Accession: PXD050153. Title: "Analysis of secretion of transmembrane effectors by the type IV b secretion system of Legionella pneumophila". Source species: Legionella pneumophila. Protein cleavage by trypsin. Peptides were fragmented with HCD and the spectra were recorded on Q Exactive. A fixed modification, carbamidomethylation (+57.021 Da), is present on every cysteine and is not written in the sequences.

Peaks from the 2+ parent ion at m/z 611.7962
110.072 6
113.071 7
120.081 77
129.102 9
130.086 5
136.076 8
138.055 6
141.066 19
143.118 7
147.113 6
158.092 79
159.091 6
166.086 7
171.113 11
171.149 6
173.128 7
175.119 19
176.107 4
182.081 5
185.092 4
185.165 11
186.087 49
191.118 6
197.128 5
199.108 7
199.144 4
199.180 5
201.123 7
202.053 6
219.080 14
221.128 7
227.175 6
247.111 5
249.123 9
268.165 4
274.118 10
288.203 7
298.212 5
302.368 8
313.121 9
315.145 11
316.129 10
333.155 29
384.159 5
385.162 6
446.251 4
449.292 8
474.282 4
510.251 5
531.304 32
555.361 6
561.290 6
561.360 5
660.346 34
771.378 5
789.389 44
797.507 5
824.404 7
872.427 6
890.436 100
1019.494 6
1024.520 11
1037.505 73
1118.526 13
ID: NAFTEEGWLR
Probability: 99%
Mods: none
Monoisotopic mass: 1221.5778 Da
Precursor error: +0.0 ppm
Matched intensity: 67%
Bonds covered: 8 of 9
Residues whose order the peaks leave open: N1-A2
Fragment ions: [(120.08, "Imm-F"), (158.09, "a(2)"), (159.09, "Imm-W"), (175.12, "y(1)"), (186.09, "b(2)"), (221.13, "int(FT-28)"), (249.12, "int(FT)"), (288.20, "y(2)"), (315.15, "b(3)-18"), (316.13, "b(3)-17"), (333.16, "b(3)"), (474.28, "y(3)"), (510.25, "y(8)-18^2"), (531.30, "y(4)"), (660.35, "y(5)"), (771.38, "y(6)-18"), (789.39, "y(6)"), (872.43, "y(7)-18"), (890.44, "y(7)"), (1019.49, "y(8)-18"), (1037.51, "y(8)")]